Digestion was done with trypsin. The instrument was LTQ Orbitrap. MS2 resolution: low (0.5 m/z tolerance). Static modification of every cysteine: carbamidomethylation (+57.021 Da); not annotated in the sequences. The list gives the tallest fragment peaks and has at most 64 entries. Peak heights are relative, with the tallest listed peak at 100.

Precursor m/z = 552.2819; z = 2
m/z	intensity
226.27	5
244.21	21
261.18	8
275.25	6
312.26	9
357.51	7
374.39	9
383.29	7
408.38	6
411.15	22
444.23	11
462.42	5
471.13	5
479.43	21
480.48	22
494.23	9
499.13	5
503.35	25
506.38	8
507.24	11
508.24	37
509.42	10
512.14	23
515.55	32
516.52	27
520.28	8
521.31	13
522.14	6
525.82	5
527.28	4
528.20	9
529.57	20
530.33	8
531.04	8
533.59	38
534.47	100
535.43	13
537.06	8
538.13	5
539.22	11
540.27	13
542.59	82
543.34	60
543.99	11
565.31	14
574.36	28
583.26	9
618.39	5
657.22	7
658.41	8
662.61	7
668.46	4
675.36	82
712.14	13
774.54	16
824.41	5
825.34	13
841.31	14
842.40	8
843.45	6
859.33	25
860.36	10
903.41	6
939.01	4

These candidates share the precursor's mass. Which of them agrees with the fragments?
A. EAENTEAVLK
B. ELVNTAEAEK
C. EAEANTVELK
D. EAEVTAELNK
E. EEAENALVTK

(D)
Counting the matched b and y ions gives 3 for A, 0 for B, 3 for C, 9 for D and 2 for E.

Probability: 99%
Peak annotations: 244.21 is y2-NH3, 261.18 is y2, 312.26 is b3-H2O, 374.39 is y3, 411.15 is b4-H2O, 503.35 is y4, 512.14 is b5-H2O, 543.34 is precursor-H2O++, 574.36 is y5, 583.26 is b6-H2O, 658.41 is y6-NH3, 675.36 is y6, 774.54 is y7, 825.34 is b8-H2O, 903.41 is y8